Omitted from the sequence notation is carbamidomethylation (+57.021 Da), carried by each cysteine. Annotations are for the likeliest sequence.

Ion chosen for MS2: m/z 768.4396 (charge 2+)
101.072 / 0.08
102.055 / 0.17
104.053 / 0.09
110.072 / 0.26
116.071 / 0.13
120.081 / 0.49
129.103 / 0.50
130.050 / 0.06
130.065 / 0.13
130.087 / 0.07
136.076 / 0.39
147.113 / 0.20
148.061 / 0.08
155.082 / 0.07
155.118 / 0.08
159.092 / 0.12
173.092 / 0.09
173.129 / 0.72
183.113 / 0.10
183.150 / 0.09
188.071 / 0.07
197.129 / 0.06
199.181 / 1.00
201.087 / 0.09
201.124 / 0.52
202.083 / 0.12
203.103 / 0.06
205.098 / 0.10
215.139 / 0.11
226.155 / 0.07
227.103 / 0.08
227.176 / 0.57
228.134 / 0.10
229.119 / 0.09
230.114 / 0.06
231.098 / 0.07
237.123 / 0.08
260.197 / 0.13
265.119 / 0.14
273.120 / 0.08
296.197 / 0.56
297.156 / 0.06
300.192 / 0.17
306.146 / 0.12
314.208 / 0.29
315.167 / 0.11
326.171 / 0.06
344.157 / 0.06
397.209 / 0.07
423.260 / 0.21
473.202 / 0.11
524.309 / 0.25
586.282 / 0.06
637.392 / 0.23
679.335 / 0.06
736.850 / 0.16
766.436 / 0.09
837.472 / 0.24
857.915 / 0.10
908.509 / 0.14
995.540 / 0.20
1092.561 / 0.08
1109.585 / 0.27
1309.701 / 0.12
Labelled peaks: 147.113 (y1); 260.197 (y2); 423.260 (y3); 524.309 (y4); 637.392 (y5); 766.436 (y6); 837.472 (y7); 908.509 (y8); 995.540 (y9); 1109.585 (y10); 1309.701 (y12); 227.176 (b2); 314.208 (b3); 129.103 (y1-H2O); 130.087 (y1-NH3); 1092.561 (y10-NH3); 296.197 (b3-H2O); 199.181 (a2); 173.092 (AE-CO internal); 173.129 (LS-CO internal); 183.113 (LS-H2O internal); 197.129 (LT-H2O internal); 201.087 (AE internal); 201.124 (LS internal); 202.083 (NS internal); 215.139 (LT internal); 228.134 (IN internal); 230.114 (SAA internal); 237.123 (TY-CO internal); 265.119 (TY internal); 273.120 (NSA internal); 297.156 (SIN-H2O internal); 315.167 (SIN internal); 344.157 (NSAA internal); 102.055 (immonium E); 136.076 (immonium Y)
Plausible peptides:
* LLSINSAAELTYLK (confidence 99%)
Modified residues: none
Formula: C70H118N16O22
Calculated monoisotopic mass: 1534.8607 Da
Error: +2.6 ppm
Explained intensity: 72%
Measured neutral mass: 1534.865 Da
Stretches of unproven order: none

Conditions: Sample origin: Homo sapiens. Precursors were fragmented using HCD.